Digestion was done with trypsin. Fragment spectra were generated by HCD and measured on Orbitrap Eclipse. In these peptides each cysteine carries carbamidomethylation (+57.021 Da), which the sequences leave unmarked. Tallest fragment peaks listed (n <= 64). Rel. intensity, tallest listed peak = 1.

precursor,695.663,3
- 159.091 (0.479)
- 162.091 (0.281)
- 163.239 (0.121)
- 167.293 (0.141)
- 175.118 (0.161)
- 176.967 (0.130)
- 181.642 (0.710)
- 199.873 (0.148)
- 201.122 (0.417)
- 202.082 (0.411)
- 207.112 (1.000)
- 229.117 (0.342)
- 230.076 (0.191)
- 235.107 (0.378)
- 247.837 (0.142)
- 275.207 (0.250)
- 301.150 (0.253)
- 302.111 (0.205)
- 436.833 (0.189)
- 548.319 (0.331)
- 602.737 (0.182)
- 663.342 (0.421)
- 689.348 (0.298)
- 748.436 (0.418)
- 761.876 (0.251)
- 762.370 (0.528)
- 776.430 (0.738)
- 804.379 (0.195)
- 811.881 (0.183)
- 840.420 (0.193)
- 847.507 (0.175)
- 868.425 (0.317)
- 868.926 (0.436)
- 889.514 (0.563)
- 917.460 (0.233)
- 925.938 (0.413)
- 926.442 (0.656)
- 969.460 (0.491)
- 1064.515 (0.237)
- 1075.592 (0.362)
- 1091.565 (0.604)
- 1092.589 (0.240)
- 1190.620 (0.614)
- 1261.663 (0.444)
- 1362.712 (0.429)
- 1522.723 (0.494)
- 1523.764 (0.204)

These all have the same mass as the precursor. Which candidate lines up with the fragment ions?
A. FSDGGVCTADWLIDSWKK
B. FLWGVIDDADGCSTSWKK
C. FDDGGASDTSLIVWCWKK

Result: A, FSDGGVCTADWLIDSWKK.

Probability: 99%
Peak assignments: 207.112 is a2; 776.430 is y6; 926.442 is y16++ isotope; 1190.620 is y9; 889.514 is y7; 1522.723 is y12; 969.460 is y17++; 159.091 is W immonium; 1261.663 is y10; 868.926 is y15++ isotope; 1362.712 is y11; 663.342 is y5; 201.122 is internal ID-CO; 925.938 is y16++; 235.107 is b2; 1075.592 is y8; 229.117 is internal ID; 548.319 is y4; 868.425 is y15++; 761.876 is y12++; 275.207 is y2; 302.111 is internal DW; 230.076 is internal DGG